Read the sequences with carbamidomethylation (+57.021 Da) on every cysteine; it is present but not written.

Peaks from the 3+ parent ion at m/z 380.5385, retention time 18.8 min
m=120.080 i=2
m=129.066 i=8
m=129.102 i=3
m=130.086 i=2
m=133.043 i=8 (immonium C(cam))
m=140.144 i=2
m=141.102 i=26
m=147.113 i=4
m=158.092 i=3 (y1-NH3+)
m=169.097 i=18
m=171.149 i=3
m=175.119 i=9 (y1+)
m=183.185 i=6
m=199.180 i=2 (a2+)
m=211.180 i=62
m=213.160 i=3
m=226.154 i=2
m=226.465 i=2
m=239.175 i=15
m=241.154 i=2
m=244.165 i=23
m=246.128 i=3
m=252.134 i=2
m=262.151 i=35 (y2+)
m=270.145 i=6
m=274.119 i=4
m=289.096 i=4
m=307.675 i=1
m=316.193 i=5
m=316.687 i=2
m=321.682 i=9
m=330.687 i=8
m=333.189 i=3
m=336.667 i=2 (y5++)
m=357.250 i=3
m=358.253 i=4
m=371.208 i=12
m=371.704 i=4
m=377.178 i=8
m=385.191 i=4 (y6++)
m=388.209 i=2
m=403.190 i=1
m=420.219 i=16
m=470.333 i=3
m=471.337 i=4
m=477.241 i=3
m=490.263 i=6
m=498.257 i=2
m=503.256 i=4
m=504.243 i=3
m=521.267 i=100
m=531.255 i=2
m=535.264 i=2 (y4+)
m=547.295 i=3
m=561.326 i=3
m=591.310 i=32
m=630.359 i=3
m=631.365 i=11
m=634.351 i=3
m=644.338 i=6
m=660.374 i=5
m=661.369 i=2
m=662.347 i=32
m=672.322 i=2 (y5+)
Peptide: LLGSPHLCSR (fairly confident)
Modified residues: only the fixed ones; Chemical formula: C48H82N16O14S; Calculated monoisotopic mass: 1138.5917 Da; Mass error: +1.7 ppm; Matched intensity: 11%; Bonds covered: 5 of 9
Probable co-eluting peptide: GACLLPK/2 at m/z 379.72, with b2+ 129.066, y1+ 147.113, y2+ 244.165, b3+ 289.096, y3+ 357.250, y4+ 470.333, y5+ 630.359

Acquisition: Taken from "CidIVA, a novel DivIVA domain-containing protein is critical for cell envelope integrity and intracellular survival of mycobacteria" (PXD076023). The study examines the function of DivIVA-domain proteins of Mycobacterium smegmatis, here the interaction partners of Msm5083 in lipid biogenesis. Anti-FLAG immunoprecipitates from a strain expressing 3XFLAG-tagged Msm5083 and from a control strain carrying the empty 3XFLAG vector, both grown 12 h, were compared in four biological replicates each. Sample conditions: organism: Mycobacterium smegmatis; material: cell lysate immunoprecipitate; treatment: anti-FLAG pull-down; time: 12 h growth. The protease here was trypsin. Acquisition: HCD on orbitrap.